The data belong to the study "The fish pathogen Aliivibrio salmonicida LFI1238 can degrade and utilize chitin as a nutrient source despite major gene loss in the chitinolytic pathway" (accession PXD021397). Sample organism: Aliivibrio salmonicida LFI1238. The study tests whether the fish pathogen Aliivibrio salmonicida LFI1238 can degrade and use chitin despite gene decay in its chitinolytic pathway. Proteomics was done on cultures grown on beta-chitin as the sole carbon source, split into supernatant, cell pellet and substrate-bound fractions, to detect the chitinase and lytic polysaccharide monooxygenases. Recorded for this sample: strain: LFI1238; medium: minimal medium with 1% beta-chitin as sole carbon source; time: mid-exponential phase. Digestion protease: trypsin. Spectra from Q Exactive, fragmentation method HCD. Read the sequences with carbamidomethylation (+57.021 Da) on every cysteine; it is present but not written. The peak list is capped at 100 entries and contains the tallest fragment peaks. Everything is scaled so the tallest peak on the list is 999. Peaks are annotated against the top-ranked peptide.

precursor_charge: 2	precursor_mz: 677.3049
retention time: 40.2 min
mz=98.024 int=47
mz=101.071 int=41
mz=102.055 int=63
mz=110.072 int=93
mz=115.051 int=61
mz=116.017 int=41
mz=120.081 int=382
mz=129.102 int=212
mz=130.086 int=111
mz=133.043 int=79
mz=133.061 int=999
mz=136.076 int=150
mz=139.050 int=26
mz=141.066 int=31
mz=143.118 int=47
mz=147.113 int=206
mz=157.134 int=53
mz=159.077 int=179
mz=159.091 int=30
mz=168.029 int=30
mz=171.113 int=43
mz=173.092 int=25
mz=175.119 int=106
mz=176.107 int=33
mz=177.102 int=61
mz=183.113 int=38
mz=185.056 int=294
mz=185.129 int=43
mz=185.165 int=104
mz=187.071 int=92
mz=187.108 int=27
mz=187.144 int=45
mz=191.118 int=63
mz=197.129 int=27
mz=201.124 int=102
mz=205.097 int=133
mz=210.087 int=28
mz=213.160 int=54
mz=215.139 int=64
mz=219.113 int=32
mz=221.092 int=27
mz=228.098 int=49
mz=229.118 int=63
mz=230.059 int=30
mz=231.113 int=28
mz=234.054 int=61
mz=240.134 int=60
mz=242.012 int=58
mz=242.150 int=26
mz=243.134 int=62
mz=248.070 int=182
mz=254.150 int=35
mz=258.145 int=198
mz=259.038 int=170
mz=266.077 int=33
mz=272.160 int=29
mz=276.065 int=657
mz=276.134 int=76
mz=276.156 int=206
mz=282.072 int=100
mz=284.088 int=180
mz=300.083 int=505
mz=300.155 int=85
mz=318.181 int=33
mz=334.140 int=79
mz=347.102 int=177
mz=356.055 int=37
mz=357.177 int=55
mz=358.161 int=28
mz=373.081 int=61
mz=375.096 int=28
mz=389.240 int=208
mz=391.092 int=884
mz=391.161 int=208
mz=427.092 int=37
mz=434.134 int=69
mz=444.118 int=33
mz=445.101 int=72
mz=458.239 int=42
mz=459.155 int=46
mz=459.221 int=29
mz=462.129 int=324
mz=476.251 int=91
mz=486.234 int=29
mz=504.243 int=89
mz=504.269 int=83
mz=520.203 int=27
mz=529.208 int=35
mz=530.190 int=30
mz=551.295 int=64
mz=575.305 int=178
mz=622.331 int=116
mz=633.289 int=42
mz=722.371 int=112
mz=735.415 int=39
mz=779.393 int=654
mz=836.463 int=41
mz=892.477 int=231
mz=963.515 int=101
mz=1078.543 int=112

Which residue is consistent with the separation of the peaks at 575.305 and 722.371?
Here the gap is 147.066, a match for phenylalanine (F) with its residue mass of 147.068.

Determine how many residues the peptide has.
12 residues long.

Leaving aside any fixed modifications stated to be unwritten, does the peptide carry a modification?
No modifications to list.

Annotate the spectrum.
imm E: 102.055
imm F: 120.081
y1-H2O: 129.102
y1-NH3: 130.086
imm C(cam): 133.043
int(LG-CO): 143.118
y1: 147.113
int(AL-CO): 157.134
int(DA-CO): 159.077
int(LG): 171.113
int(GF-CO): 177.102
int(AL): 185.129
int(DA): 187.071
int(FA-CO): 191.118
int(DI-CO): 201.124
int(GF): 205.097
int(IE-CO): 215.139
int(FA): 219.113
int(DI): 229.118
int(ALG): 242.150
int(IE): 243.134
a2: 248.070
y2-H2O: 258.145
b2: 276.065
int(GFA): 276.134
y2: 276.156
int(DAL): 300.155
int(LGF): 318.181
int(FAD): 334.140
int(CDA): 347.102
int(DALG): 357.177
int(DIE): 358.161
b3-H2O: 373.081
y3: 389.240
b3: 391.092
int(GFAD): 391.161
a4: 434.134
b4-H2O: 444.118
b4: 462.129
y4: 504.269
y5: 575.305
y6: 722.371
y7: 779.393
y8: 892.477
y9: 963.515
y10: 1078.543

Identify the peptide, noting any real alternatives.
DCDALGFADIEK
Confidence: 0.99
Other candidates: none

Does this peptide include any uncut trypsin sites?
There are none.

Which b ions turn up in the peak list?
b2, b3 and b4.

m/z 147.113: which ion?
m/z 147.113 is identified as y1, representing the last residue (K), charge 1+.

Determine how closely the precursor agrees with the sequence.
A theoretical m/z of 677.3032 puts the error at +2.5 ppm.